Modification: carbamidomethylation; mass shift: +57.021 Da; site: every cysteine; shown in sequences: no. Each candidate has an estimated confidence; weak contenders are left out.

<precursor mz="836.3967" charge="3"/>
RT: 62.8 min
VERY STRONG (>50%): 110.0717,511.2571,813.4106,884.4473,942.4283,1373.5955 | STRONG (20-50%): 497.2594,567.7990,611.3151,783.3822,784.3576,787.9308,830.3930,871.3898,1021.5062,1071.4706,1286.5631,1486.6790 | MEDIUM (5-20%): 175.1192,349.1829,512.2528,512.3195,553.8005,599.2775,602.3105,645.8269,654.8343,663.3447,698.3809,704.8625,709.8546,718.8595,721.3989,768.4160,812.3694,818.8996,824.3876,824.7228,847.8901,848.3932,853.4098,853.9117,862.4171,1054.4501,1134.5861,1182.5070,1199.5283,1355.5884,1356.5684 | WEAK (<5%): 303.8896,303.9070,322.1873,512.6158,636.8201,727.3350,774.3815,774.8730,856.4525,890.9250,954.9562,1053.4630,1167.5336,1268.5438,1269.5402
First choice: RLLEGEDAHLSSQQ(deam)ASGQSYSSR [0.99]
Modified residues: deamidation on Q14
Formula: C102H163N33O41
Monoisotopic mass: 2506.1684 Da
Error: -0.1 ppm
Matched intensity: 88%
Bonds covered: 16 of 22
Organism: Homo sapiens
Measured neutral mass: 2506.168 Da
Residues whose order the peaks leave open: R1-E4, G5-E6, S19-Y20
Explained peaks:
175.1192 y1
349.1829 y3
599.2775 y5
727.3350 y6
784.3576 y7
871.3898 y8
942.4283 y9
1071.4706 y10
1199.5283 y11
1286.5631 y12
1373.5955 y13
1486.6790 y14
812.3694 y15++
847.8901 y16++
512.3195 b4
698.3809 b6
813.4106 b7
884.4473 b8
1021.5062 b9
511.2571 b9++
1134.5861 b10
567.7990 b10++
611.3151 b11++
654.8343 b12++
718.8595 b13++
783.3822 b14++
818.8996 b15++
862.4171 b16++
890.9250 b17++
954.9562 b18++
1053.4630 y10-H2O
1054.4501 y10-NH3
1182.5070 y11-NH3
1268.5438 y12-H2O
1269.5402 y12-NH3
1355.5884 y13-H2O
1356.5684 y13-NH3
1167.5336 y22-NH3++
602.3105 b11-H2O++
645.8269 b12-H2O++
709.8546 b13-H2O++
774.3815 b14-H2O++
774.8730 b14-NH3++
853.4098 b16-H2O++
856.4525 a8
830.3930 p-H2O+++
322.1873 int. AHL
110.0717 immonium H
848.3932 y16++ M+1
853.9117 b16-H2O++ M+1

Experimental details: Organism: Homo sapiens. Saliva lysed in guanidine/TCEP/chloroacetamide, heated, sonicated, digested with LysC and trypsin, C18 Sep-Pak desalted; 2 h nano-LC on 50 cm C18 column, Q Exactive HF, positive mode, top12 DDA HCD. Experimental condition: material: stimulated saliva; extract: LysC and trypsin digest; method: nano-LC C18 reversed phase, Q Exactive HF, top12 DDA HCD. Proteolytic enzyme: trypsin. Fragmentation mode: HCD.